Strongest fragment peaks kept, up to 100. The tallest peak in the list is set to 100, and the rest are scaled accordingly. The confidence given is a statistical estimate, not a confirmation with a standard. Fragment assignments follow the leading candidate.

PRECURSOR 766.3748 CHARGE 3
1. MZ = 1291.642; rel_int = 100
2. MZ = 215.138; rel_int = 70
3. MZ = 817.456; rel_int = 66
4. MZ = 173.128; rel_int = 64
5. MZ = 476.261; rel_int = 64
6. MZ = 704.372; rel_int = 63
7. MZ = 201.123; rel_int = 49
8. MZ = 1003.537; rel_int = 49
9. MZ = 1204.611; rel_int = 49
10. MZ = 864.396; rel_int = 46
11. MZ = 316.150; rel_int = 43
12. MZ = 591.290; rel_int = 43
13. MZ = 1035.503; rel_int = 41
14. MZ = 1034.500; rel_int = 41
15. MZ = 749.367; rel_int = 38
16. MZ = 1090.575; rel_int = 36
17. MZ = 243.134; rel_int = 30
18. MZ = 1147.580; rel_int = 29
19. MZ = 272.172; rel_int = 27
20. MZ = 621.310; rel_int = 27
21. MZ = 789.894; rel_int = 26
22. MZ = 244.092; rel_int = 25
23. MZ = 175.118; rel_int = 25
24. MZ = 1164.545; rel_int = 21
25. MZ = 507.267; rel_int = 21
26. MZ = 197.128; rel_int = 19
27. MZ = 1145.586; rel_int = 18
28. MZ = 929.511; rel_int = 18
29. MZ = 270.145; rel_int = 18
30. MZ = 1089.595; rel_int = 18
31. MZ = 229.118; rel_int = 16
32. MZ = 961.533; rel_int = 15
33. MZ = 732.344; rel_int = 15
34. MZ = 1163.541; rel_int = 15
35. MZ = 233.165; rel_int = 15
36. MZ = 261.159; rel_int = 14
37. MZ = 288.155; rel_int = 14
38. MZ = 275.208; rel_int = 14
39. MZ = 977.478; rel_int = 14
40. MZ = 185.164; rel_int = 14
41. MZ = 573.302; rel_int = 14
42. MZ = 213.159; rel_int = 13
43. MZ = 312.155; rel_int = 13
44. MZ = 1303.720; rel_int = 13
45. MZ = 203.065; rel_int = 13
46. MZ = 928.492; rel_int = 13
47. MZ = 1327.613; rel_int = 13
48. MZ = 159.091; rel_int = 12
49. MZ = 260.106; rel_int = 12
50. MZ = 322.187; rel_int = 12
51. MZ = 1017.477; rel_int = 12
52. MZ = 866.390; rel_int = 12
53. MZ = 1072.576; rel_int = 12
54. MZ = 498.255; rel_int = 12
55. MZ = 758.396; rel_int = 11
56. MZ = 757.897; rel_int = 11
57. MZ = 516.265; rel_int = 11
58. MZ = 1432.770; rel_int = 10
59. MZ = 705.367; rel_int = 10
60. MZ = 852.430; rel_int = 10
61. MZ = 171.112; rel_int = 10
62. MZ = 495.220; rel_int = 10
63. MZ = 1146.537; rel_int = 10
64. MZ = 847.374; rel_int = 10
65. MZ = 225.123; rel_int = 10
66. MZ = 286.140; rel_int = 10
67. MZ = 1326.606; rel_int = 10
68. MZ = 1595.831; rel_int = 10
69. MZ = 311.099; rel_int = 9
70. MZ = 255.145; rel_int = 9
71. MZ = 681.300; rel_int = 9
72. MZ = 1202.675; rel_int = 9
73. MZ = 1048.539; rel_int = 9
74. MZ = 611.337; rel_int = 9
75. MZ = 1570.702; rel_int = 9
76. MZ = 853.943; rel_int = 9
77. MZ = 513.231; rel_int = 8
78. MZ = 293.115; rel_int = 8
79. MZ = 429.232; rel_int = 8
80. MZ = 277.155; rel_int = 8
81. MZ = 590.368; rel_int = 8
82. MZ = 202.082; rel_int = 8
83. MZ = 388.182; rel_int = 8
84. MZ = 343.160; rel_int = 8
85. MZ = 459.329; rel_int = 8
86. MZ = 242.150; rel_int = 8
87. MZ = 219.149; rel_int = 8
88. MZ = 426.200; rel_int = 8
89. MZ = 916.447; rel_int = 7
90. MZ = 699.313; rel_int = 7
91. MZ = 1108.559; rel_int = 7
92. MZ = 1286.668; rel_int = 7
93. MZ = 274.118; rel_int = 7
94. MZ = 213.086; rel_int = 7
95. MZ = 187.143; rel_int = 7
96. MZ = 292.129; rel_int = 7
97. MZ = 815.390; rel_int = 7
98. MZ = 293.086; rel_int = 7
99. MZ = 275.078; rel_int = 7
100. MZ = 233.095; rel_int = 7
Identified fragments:
175.118	y1
322.187	y2
507.267	y4
621.310	y5
749.367	y6
864.396	y7
977.478	y8
1034.500	y9
1163.541	y10
1326.606	y11
201.123	b2
288.155	b3
516.265	b5
732.344	y6-NH3
847.374	y7-NH3
1017.477	y9-NH3
270.145	b3-H2O
498.255	b5-H2O
611.337	b6-H2O
173.128	a2
286.140	int(GLN(deam))
316.150	int(SLD)
343.160	int(VDQ)
429.232	int(LSLD)
1035.503	y9 isotope
1164.545	y10 isotope
1327.613	y11 isotope
Peptide call: SLSLDIVDQYEGLN(deam)QNGQFR
Confidence in the match: 99%
Not ruled out: n/a
Calculated monoisotopic mass: 2296.0972 Da | Share of listed intensity explained: 32% | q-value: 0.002 | Order not shown by the fragments: S1-L2, L4-D5, I6-Q9, G17-Q18

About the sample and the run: Enzymatic digestion was performed using trypsin. The mass spectrometer used for acquisition was Orbitrap Fusion Lumos.